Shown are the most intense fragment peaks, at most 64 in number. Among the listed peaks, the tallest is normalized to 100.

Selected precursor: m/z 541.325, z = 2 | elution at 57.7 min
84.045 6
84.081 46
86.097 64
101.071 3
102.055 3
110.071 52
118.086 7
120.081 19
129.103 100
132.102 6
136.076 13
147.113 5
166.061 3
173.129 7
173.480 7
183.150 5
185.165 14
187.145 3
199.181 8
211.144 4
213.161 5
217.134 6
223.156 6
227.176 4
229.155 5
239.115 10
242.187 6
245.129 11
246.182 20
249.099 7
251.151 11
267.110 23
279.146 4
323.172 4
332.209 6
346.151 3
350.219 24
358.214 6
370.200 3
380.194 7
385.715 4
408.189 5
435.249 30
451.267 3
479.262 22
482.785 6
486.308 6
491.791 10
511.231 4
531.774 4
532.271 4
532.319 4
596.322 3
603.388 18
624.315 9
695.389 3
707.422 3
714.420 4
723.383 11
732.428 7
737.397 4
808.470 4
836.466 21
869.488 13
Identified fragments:
y1 118.086
y2 246.182
y5 603.388
y6 732.428
y7 869.488
y7++ 435.249
y8++ 491.791
b2 213.161
b3 350.219
b4 479.262
b6 723.383
b7 836.466
b8++ 482.785
y2-NH3 229.155
y6-H2O 714.420
b3-H2O 332.209
a2 185.165
a4 451.267
a6 695.389
a7 808.470
parent-H2O++ 532.319
int. PF-CO 217.134
int. LH-CO 223.156
int. HE-CO 239.115
int. LK 242.187
int. PF 245.129
int. HE-H2O 249.099
int. LH 251.151
int. HE 267.110
int. PFL 358.214
int. LHE 380.194
int. PFLK 486.308
int. HEPF 511.231
immonium E-H2O 84.045
immonium K-NH3 84.081
immonium L/I 86.097
immonium E 102.055
immonium H 110.071
immonium F 120.081
Leading candidate: VLHEPFLKV (confidence 0.99)
Modifications: none; Monoisotopic mass: 1080.6332 Da; Share of listed intensity explained: 71%; Precursor neutral mass: 1080.635 Da; Order not shown by the fragments: P5-F6

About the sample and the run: Source species: Homo sapiens. Recorded for this sample: run type: fraction series; strain: SK-N-MC expressing HLA-A*02:01; material: cells; health: Ewing sarcoma; treatment: interferon gamma; dose: 100 IU/mL; time: 24 h; extract: HLA class I peptides (bb7.2 immunoprecipitation); fraction: 4. The analysis was done without digesting the sample with a protease. Which instrument and fragmentation? Orbitrap Fusion and HCD.